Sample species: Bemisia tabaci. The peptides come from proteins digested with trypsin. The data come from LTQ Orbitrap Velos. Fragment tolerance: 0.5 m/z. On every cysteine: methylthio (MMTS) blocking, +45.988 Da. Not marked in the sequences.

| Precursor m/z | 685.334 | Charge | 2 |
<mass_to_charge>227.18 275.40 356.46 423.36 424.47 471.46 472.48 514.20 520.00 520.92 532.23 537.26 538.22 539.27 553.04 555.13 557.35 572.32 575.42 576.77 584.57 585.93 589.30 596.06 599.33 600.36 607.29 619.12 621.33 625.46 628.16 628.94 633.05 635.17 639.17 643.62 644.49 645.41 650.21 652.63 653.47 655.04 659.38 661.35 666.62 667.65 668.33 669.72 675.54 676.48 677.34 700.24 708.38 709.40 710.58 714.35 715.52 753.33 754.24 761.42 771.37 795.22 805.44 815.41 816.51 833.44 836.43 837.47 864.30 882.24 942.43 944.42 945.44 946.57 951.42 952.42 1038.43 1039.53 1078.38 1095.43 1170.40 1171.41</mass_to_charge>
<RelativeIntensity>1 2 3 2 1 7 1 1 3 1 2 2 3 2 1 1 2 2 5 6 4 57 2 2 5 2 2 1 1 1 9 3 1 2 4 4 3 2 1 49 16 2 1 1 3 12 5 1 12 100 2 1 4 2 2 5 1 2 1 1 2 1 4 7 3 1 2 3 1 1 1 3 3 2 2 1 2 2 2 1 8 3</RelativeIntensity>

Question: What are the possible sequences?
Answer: QAPEETDQPVGAK
Certainty: 99%
Other contenders: n/a

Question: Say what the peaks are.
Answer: 538.22 b5-17; 585.93 y11^2; 599.33 y6; 600.36 y6 M+1; 628.16 a6; 639.17 b6-17; 676.48 parent-18^2; 714.35 y7; 715.52 y7 M+1; 815.41 y8; 816.51 y8 M+1; 944.42 y9; 1170.40 y11; 1171.41 y11 M+1

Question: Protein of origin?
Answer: Large ribosomal subunit protein mL46 (BEMITA_LOCUS6812, A0A9P0ACG1), residues 220 to 232.

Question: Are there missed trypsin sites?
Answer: No site was missed.